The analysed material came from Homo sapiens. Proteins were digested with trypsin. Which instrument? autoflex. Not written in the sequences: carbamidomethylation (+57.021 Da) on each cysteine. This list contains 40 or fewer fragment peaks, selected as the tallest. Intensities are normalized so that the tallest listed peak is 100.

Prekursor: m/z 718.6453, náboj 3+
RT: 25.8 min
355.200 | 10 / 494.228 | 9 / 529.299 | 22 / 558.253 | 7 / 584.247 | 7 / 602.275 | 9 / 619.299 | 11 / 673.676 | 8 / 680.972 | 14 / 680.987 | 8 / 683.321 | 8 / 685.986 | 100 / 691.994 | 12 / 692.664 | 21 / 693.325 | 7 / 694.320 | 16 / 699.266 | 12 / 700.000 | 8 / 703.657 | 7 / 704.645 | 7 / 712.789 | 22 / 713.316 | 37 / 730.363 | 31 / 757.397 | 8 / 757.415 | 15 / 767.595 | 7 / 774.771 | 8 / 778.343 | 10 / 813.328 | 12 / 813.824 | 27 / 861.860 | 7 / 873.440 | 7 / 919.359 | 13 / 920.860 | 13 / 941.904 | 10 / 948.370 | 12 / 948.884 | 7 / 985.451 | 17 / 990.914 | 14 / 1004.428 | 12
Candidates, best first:
1. RDCAVKPCQS[Phospho]DEVPDGIK, almost certain
Modifications: phosphorylation on S10
Formula: C84H141N26O34PS2
Calculated mass: 2152.9283 Da
Precursor mass error: -6.6 ppm
Explained intensity: 51%
Backbone bonds with an ion: 10 of 17
Protein match: ERO1-like protein alpha (ERO1A, Q96HE7)
Location: 97-114
Residues the ladder does not order: R1-D2, C3-V5, P7-C8, S10-D11, E12-V13, G16-I17
Peak identities:
355.200 | 10 "?" / 494.228 | 9 "b8^2+" / 529.299 | 22 "y5" / 558.253 | 7 "b9^2+" / 584.247 | 7 "y10^2+" / 602.275 | 9 "b5" / 619.299 | 11 "?" / 673.676 | 8 "?" / 680.972 | 14 "?" / 680.987 | 8 "?" / 683.321 | 8 "?" / 685.986 | 100 "precursor-H3PO4^3+" / 691.994 | 12 "?" / 692.664 | 21 "?" / 693.325 | 7 "?" / 694.320 | 16 "?" / 699.266 | 12 "b11^2+" / 700.000 | 8 "?" / 703.657 | 7 "?" / 704.645 | 7 "?" / 712.789 | 22 "y12^2+" / 713.316 | 37 "?" / 730.363 | 31 "b6" / 757.397 | 8 "?" / 757.415 | 15 "y7" / 767.595 | 7 "?" / 774.771 | 8 "?" / 778.343 | 10 "?" / 813.328 | 12 "b13^2+" / 813.824 | 27 "?" / 861.860 | 7 "b14^2+" / 873.440 | 7 "?" / 919.359 | 13 "b15^2+" / 920.860 | 13 "?" / 941.904 | 10 "y16^2+" / 948.370 | 12 "?" / 948.884 | 7 "?" / 985.451 | 17 "?" / 990.914 | 14 "y17-NH3^2+" / 1004.428 | 12 "b17^2+"